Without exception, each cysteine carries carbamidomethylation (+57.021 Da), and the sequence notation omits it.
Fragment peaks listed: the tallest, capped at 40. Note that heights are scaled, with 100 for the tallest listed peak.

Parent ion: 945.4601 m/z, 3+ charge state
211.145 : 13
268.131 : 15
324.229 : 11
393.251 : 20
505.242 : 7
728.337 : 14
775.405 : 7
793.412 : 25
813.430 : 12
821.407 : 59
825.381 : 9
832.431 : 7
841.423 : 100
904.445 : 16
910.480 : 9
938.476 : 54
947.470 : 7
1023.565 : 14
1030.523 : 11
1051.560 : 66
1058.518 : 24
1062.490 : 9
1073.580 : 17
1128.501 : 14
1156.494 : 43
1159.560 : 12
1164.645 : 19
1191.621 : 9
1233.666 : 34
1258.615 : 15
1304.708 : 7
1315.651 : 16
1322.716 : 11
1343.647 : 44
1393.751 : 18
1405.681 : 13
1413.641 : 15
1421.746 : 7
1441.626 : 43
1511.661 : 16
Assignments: 832.43 y7, 1073.58 y9, 1511.66 b13
Peptide candidates:
- PSNDFAHYDHVLDHIQLFNAVPER - tentative, 45%
- none of these - tentative, 55%
Neutral mass: 2833.358 Da

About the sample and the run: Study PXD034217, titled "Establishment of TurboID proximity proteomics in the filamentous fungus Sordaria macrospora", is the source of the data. The biological material was derived from Sordaria macrospora. The sample: material: mycelium; medium: Sordaria Westergaard's medium with 50 nM biotin and 40 mg/L arginine; time: 4 days growth; treatment: biotin boost 10 µM, 30 min; extract: biotin affinity purification (Strep-Tactin). Protease for the digest: trypsin. Measured on Q Exactive HF. Multiply charged fragments may be listed at their singly charged m/z, since the data were charge-deconvoluted.